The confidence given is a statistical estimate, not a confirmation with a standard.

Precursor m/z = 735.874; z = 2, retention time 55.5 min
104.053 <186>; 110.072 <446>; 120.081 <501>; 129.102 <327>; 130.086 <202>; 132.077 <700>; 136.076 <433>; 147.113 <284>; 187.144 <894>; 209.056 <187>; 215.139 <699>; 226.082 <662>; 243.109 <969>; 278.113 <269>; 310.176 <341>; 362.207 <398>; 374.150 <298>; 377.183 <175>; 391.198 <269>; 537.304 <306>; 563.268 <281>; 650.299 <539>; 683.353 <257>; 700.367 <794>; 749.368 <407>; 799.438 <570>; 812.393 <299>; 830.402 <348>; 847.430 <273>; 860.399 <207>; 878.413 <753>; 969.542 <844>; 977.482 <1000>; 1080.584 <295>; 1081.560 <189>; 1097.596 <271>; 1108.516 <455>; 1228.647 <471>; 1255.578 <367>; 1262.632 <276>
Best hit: NQMQGLVYNLYK
Probability: 0.99
Molecular formula: C66H103N17O19S
Monoisotopic mass: 1469.7337 Da
Matched intensity: 44%
Backbone bonds with an ion: 8 of 11
Residues whose order the peaks leave open: N1-Q2, G5-L6, N9-L10
Assignments:
- 243.109: b2
- 969.542: y8
- 700.367: y5
- 226.082: b2-NH3
- 799.438: y6
- 1228.647: y10
- 136.076: imm(Y)
- 310.176: y2
- 129.102: y1-H2O
- 537.304: y4
- 374.150: b3
- 147.113: y1
- 1097.596: y9
- 391.198: YNL internal
- 278.113: YN internal
- 130.086: y1-NH3
- 104.053: imm(M)
- 377.183: VYN internal

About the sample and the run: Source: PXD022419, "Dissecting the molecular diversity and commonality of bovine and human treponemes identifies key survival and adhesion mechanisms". Experimental condition: organism: Treponema phagedenis; material: cell pellet. For digestion, trypsin was used. Instrument | Q Exactive.